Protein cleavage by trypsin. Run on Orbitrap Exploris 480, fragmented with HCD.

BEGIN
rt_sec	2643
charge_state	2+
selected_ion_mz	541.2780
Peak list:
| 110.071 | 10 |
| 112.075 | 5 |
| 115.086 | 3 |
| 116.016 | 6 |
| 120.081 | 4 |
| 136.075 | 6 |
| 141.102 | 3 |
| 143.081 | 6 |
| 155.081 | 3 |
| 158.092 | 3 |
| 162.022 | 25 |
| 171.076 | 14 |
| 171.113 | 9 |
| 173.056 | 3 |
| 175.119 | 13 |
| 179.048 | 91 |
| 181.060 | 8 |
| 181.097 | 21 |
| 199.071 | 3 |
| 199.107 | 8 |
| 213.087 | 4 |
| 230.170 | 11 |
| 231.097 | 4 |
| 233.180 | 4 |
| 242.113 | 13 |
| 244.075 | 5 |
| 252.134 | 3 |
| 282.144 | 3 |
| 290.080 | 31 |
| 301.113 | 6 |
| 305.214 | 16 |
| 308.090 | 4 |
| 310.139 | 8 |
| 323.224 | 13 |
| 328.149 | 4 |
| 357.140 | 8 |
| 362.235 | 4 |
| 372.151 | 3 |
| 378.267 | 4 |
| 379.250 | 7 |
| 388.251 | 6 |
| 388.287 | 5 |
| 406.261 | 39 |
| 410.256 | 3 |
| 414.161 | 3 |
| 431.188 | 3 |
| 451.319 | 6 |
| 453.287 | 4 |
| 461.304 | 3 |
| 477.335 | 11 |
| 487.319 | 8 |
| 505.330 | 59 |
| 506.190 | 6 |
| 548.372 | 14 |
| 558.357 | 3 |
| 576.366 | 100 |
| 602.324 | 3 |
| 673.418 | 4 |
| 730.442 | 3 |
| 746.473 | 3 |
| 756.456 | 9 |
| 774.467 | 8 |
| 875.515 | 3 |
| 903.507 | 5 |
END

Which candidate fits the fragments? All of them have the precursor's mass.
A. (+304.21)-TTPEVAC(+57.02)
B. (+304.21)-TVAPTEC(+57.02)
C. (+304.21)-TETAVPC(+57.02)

Selected: B, (+304.21)-TVAPTEC(+57.02). Matched b and y ions stand at 3 for A, 9 for B and 3 for C.

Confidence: 99%
Peak labels:
internal VA	171.113
y1	179.048
internal PT-H2O	181.097
internal PT	199.107
internal TE-H2O	213.087
internal TE	231.097
y2-H2O	290.080
intact tag	305.214
y2	308.090
internal PTE-H2O	310.139
internal PTE	328.149
a1	378.267
b1	406.261
a2	477.335
b2-H2O	487.319
b2	505.330
y4	506.190
a3	548.372
b3-H2O	558.357
b3	576.366
b4	673.418
a5	746.473
b5-H2O	756.456
b5	774.467
a6	875.515
b6	903.507